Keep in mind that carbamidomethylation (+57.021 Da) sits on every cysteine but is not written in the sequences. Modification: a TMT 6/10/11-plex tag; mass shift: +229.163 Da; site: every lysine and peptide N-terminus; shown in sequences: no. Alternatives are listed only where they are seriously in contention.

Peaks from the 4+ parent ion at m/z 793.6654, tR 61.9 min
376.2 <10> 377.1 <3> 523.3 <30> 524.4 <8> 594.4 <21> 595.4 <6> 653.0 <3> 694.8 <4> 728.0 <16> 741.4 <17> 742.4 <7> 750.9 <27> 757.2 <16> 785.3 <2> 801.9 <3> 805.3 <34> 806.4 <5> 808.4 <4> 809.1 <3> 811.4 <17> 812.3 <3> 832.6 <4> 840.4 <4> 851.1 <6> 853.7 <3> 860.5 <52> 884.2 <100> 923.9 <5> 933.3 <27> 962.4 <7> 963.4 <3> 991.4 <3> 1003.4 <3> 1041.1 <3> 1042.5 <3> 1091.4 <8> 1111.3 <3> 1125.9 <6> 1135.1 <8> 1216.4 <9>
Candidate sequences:
  FMLEPDPEHRPDIFQVSYFAFK	0.99
Molecular formula: C145[13C]8H221N31[15N]2O38S | Mass error: +0.6 ppm | Backbone bonds with an ion: 8 of 21 | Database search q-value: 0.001 | Source protein: BMP-2-inducible protein kinase (BMP2K, Q9NSY1) | Precursor neutral mass: 3170.632 Da
Labelled peaks:
ion	m/z
y1	376.2
y2	523.3
y3	594.4
y4	741.4
y6	991.4
y13 2+	923.9
b6	962.4
b16 2+	1091.4
b16 3+	728.0
b17 2+	1135.1
b18 2+	1216.4
b18 3+	811.4
b19 3+	860.5
b20 3+	884.2
y2 isotope	524.4
y3 isotope	595.4
y4 isotope	742.4
b6 isotope	963.4

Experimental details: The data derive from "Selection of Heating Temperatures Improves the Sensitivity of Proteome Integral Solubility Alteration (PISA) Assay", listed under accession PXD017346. Sample origin: Homo sapiens. Sample conditions: material: cell line lysate. Digest: trypsin. Spectra were acquired by CID fragmentation; the instrument was Orbitrap Fusion. The fragment scans are low resolution (about ±0.5 m/z).